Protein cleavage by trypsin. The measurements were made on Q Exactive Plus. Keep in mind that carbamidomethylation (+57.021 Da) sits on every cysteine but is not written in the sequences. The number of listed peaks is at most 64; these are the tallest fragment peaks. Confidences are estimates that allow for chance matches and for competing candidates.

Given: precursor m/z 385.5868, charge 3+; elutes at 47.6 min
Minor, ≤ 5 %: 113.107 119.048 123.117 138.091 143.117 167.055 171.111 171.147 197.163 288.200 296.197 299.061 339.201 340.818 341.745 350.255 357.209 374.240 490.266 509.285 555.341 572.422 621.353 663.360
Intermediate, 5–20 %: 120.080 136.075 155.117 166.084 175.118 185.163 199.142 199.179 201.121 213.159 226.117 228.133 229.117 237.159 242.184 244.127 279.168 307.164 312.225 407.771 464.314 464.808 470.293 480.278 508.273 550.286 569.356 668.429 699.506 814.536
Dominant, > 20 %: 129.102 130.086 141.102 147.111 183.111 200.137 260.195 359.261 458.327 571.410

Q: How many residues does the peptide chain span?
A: Its length is 10 residues.

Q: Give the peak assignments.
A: 129.102 (y1-H2O), 130.086 (y1-NH3), 147.111 (y1), 171.147 (internal-VV-CO), 185.163 (internal-LV-CO), 199.142 (internal-VV), 200.137 (a2), 201.121 (internal-LD-CO), 213.159 (internal-LV), 228.133 (b2), 229.117 (internal-LD), 242.184 (y2-H2O), 244.127 (internal-DK), 260.195 (y2), 312.225 (internal-LVV), 341.745 (y6-NH3(2+)), 350.255 (y6(2+)), 357.209 (internal-LDK), 359.261 (y3), 407.771 (y7(2+)), 458.327 (y4), 464.314 (y8(2+)), 470.293 (internal-LLDK), 571.410 (y5), 699.506 (y6), 814.536 (y7)

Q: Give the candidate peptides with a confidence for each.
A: NLLDKLVVLK 99%

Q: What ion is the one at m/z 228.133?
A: The signal at m/z 228.133 is annotated b2: the first 2 residues (NL), charge 1+.

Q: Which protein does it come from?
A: UTP--glucose-1-phosphate uridylyltransferase 2 (UGP2, Q9M9P3), residues 75 to 84; it is shared, with other genes numbering 3.